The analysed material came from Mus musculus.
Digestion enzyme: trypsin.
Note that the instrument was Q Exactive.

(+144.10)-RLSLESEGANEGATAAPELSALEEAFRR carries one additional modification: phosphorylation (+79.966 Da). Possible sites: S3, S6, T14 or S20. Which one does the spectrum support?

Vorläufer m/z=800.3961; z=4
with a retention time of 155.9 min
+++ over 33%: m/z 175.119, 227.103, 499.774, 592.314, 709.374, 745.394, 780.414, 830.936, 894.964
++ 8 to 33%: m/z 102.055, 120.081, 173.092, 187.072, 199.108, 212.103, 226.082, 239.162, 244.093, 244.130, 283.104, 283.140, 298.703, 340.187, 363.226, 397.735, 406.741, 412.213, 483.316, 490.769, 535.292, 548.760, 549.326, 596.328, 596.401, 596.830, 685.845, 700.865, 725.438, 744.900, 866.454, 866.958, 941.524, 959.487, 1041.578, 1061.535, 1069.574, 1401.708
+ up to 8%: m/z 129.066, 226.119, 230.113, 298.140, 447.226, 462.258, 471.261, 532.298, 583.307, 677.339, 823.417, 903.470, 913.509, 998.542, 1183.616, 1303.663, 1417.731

S3 is the site: (+144.10)-RLS(+79.97)LESEGANEGATAAPELSALEEAFRR. b5^2 at 412.213 and b5 at 823.417 can be matched with the modification on S3, but not with it on S6. With the modification on S3 there is a fit to b8^2 at 548.760, y15^2 at 830.936 and y17^2 at 894.964; with it on T14 there is not. A modification at S3 accounts for y12^2 at 709.374, y15^2 at 830.936 and y17^2 at 894.964, whereas one at S20 does not.

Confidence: secure
Peaks accounted for: y1 at 175.12; y4 at 549.33; y10^2 at 596.33; y12 at 1417.73; y12^2 at 709.37; y13^2 at 744.90; y14^2 at 780.41; y15^2 at 830.94; y16^2 at 866.45; y17^2 at 894.96; y18^2 at 959.49; b5 at 823.42; b5^2 at 412.21; b8^2 at 548.76; y4-NH3 at 532.30; y7-NH3 at 903.47; y9-NH3 at 1061.54; y11-NH3 at 1303.66; y12-NH3^2 at 700.87; b3-H3PO4 at 483.32; b4-H3PO4 at 596.40; b4-H3PO4^2 at 298.70; b5-H3PO4 at 725.44; b5-H3PO4^2 at 363.23; b6-H3PO4^2 at 406.74; b7-H3PO4 at 941.52; b7-H3PO4^2 at 471.26; b8-H3PO4 at 998.54; b8-H3PO4^2 at 499.77; b9-H3PO4 at 1069.57; b9-H3PO4^2 at 535.29; b10-H3PO4 at 1183.62; b10-H3PO4^2 at 592.31; int(GA) at 129.07; int(AT) at 173.09; int(EG) at 187.07; int(PE-CO) at 199.11; int(GAT-H2O) at 212.10; int(NE-H2O) at 226.08; int(ATA-H2O) at 226.12; int(PE) at 227.10; int(GAT) at 230.11; int(NE) at 244.09; int(ATA) at 244.13; int(APE) at 298.14; int(PEL) at 340.19; Imm-E at 102.06; Imm-F at 120.08; y10^2 13C at 596.83